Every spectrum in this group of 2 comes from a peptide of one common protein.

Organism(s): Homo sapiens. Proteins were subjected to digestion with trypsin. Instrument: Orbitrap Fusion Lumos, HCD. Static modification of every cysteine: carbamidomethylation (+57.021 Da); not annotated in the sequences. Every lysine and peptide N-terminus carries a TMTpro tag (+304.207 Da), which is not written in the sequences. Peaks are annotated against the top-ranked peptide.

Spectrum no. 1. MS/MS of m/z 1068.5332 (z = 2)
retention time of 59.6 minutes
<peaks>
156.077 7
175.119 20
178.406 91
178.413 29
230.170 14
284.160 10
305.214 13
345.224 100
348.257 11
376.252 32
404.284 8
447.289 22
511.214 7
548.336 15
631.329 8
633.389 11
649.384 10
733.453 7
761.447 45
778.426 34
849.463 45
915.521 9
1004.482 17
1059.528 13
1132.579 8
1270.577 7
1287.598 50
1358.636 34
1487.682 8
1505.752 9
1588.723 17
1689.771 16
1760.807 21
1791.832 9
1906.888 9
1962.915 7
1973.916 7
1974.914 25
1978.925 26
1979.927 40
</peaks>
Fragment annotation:
ion	m/z
y3	345.22
y11	1287.60
b6	849.46
y12	1358.64
b5	778.43
b1	376.25
b2	447.29
y16	1760.81
y1	175.12
y14	1588.72
y8	1004.48
y15	1689.77
b3	548.34
p-H2O++	1059.53
cleaved tag	305.21
a1	348.26
b4	649.38
b14	1791.83
b9	1132.58
y13	1487.68
y11-NH3	1270.58
Proposed sequence: AATTEAPGEYFFSDGIR, firm

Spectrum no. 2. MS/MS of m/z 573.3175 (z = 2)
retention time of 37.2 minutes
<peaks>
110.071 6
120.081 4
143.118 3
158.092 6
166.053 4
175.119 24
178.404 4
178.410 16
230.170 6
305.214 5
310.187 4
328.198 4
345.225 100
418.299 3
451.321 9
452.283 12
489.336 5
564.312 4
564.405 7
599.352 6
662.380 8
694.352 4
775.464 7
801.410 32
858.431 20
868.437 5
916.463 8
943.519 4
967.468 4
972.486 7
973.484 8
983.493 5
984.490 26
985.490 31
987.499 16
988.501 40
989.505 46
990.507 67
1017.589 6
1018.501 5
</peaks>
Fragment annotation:
ion	m/z
y3	345.23
b4	801.41
y1	175.12
b5	858.43
b1	452.28
b2	599.35
y1-NH3	158.09
cleaved tag	305.21
Imm-F	120.08
y6	694.35
p-H2O++	564.31
y3-NH3	328.20
Proposed sequence: FFSDGIR, good

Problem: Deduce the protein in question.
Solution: Inosine-5'-monophosphate dehydrogenase 2 (IMPDH2, P12268).

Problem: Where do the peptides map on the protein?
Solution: AATTEAPGEYFFSDGIR (391-407), FFSDGIR (401-407).

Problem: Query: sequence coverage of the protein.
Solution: 17 of 514 residues; coverage 3%.